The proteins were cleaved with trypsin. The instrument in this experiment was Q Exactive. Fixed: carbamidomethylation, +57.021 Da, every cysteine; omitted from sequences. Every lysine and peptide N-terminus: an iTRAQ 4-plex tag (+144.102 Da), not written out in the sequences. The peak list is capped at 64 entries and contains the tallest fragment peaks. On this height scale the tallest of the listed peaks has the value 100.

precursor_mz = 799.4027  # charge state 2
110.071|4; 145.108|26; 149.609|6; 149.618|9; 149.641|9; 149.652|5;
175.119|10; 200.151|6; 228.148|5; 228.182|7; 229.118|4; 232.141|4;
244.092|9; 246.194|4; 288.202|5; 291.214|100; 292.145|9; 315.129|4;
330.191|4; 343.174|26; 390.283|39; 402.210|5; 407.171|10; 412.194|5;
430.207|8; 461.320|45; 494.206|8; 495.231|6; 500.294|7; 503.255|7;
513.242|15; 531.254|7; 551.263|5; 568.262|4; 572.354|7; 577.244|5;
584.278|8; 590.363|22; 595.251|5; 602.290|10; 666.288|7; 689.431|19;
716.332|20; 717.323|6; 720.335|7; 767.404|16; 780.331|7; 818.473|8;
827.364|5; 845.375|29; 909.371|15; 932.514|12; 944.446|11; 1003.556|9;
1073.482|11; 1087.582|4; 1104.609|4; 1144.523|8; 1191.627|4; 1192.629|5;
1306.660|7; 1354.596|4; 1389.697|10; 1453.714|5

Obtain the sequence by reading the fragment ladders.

A neutral mass of 1596.791 Da follows from the precursor at m/z 799.4027 with charge 2+.

Take water plus a proton (19.018) as the start and read the y series from the C-terminus:
y1 291.214: +272.196 = K(+144.10)
y2 390.283: +99.069 = V
y3 461.320: +71.037 = A
y4 590.363: +129.043 = E
y5 689.431: +99.068 = V
y6 818.473: +129.042 = E
y7 932.514: +114.041 = N
y8 1003.556: +71.042 = A
y9 1104.609: +101.053 = T
y10 1191.627: +87.018 = S
y11 1306.660: +115.033 = D
Step from the final y ion to the whole peptide (MH+): 291.14 = M(+15.99) with the terminal +144.10

Start at 1.007 (a proton) and follow the b series from the N-terminus:
b1 292.145: +291.138 = M(+15.99) with the terminal +144.10
b2 407.171: +115.026 = D
b3 494.206: +87.035 = S
b4 595.251: +101.045 = T
b5 666.288: +71.037 = A
b6 780.331: +114.043 = N
b7 909.371: +129.040 = E

Sequence matched: M[Oxidation]DSTANEVEAVK (theoretical mass 1596.791 Da).

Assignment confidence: near certain
Ions assigned:
291.214  y1
461.320  y3
390.283  y2
845.375  b7-CH4SO
343.174  b2-CH4SO
145.108  cleaved tag
590.363  y4
716.332  b6-CH4SO
689.431  y5
767.404  prec-CH4SO^2
909.371  b7
932.514  y7
944.446  b8-CH4SO
1073.482  b9-CH4SO
602.290  b5-CH4SO
407.171  b2
244.092  int. NE
1003.556  y8
292.145  b1
1144.523  b10-CH4SO
430.207  b3-CH4SO
494.206  b3
818.473  y6
572.354  y4-H2O
780.331  b6
531.254  b4-CH4SO
1306.660  y11
666.288  b5
1192.629  y10 M+1
577.244  b4-H2O
595.251  b4
1087.582  y9-NH3
1191.627  y10
229.118  int. EV
1104.609  y9
315.129  int. ANE